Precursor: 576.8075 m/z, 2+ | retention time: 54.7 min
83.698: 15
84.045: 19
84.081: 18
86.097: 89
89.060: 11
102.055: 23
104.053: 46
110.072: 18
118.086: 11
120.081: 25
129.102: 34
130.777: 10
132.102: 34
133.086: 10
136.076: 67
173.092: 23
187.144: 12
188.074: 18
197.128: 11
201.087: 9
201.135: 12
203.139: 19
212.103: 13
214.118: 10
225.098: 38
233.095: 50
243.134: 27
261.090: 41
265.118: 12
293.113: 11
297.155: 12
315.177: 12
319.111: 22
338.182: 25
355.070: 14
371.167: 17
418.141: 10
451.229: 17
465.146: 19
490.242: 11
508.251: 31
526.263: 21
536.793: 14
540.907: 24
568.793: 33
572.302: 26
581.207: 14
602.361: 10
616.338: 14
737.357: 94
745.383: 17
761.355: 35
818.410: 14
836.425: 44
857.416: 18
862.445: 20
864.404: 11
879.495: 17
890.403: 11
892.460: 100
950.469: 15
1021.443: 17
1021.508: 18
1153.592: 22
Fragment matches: y1 +L = 132.102 | y2 +A = 203.139 | b2 +SH = 225.098 | b3 +I = 338.182 | b5 +ST = 526.263 | b7 +PN = 737.357 | b8 +V = 836.425 | b9 +N = 950.469 | b10 +A = 1021.508 | b5-H2O = 508.251 | b8-H2O = 818.410 | imm(L/I) = 86.097 | imm(H) = 110.072
Ranked matches:
- SHISTPNVNAL 90%
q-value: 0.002
Taxon: Homo sapiens
Stretches of unproven order: S1-H2, S4-T5, P6-N7

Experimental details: Species: Homo sapiens. Proteogenomic study of the MHC class I immunopeptidome of primary non-small cell lung cancer tumors, using sample-specific RNA-seq databases to identify MHC I-associated peptides and classify them as mutated or unmutated tumor antigens. All runs are tumor samples from individual patients, some injected twice, with no treatment or control groups. Recorded for this sample: material: lung tumor tissue; clinical group: non-small cell lung carcinoma; extract: MHC class I immunoprecipitation (W6/32), eluted peptides. There was no protease digestion in this experiment. Instrument: orbitrap.